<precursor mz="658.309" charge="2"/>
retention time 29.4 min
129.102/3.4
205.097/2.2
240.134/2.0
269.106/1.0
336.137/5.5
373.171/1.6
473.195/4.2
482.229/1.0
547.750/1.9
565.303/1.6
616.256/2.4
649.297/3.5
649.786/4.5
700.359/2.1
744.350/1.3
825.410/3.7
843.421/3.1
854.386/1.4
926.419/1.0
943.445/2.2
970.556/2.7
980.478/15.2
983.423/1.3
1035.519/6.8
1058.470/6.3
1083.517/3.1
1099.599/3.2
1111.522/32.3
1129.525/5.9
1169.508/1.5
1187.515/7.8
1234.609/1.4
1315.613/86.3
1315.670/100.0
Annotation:
- 205.097: y1 +W
- 336.137: y2 +M
- 473.195: y3 +H
- 700.359: y5 +KV
- 943.445: y7 +QD
- 1058.470: y8 +D
- 1187.515: y9 +E
- 373.171: b3 +KED
- 616.256: b5 +QD
- 744.350: b6 +K
- 843.421: b7 +V
- 980.478: b8 +H
- 1111.522: b9 +M
- 926.419: y7-NH3
- 1169.508: y9-H2O
- 240.134: b2-H2O
- 825.410: b7-H2O
- 482.229: b8-NH3²⁺
- 547.750: b9-NH3²⁺
- 1083.517: a9
- 649.297: precursor-H2O²⁺
- 1315.613: precursor
Call: KEDQDKVHMW
ID confidence: very strong, 99%
Mods: none
Elemental formula: C57H86N16O18S
Share of listed intensity explained: 59%
Cleavages seen: 8 of 9
Source protein: Structural maintenance of chromosomes protein 1A (SMC1A, Q14683)
Location: 829-838
Taxon: Homo sapiens
Residues the ladder does not order: Q4-D5

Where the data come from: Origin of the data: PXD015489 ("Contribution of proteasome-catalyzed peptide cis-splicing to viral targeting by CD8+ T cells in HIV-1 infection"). Sample species: Homo sapiens. Recorded for this sample: strain: C8166; material: T cell line cells; treatment: HIV-1 IIIB infection; extract: HLA class I-bound peptides (W6/32 immunoprecipitation). Which protease was used? None; the peptides were measured undigested. For these measurements the instrument was Orbitrap Fusion Lumos.